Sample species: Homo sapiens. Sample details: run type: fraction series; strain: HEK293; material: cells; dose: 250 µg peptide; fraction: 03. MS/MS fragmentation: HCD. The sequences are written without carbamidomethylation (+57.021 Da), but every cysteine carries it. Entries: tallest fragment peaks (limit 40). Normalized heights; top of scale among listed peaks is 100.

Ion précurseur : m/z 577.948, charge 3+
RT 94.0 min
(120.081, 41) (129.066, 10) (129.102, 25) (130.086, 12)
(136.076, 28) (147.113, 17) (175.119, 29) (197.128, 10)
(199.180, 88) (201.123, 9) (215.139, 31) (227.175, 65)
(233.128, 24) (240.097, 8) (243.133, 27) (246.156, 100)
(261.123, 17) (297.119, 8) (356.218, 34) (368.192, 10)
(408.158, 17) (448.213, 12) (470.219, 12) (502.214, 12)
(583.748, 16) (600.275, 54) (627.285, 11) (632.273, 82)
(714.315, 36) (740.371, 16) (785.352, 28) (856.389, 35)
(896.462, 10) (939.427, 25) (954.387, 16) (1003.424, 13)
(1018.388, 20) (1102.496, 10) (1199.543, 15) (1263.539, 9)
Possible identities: {"LLEIPYM(ox)AAHESDAR": 0.99}
PTMs: oxidation on M7; Formula: C75H118N20O25S; Share of listed intensity explained: 79%; Backbone bonds with an ion: 11 of 14; Observed mass: 1730.822 Da; Order not fixed by the main ion series: H10-E11, S12-D13
Fragment assignments: y1 175.119 | y2 246.156 | y4 448.213 | y6 714.315 | y7 785.352 | y8 856.389 | y9 1003.424 | y9^2+ 502.214 | y10^2+ 583.748 | y11 1263.539 | y11^2+ 632.273 | b2 227.175 | b3 356.218 | y9-CH4SO 939.427 | y9-CH4SO^2+ 470.219 | y10-CH4SO 1102.496 | y11-CH4SO 1199.543 | y11-CH4SO^2+ 600.275 | a2 199.180 | int(LE-CO) 215.139 | int(PY-CO) 233.128 | int(LE) 243.133 | int(PY) 261.123 | int(PYM(ox)) 408.158 | Imm-Y 136.076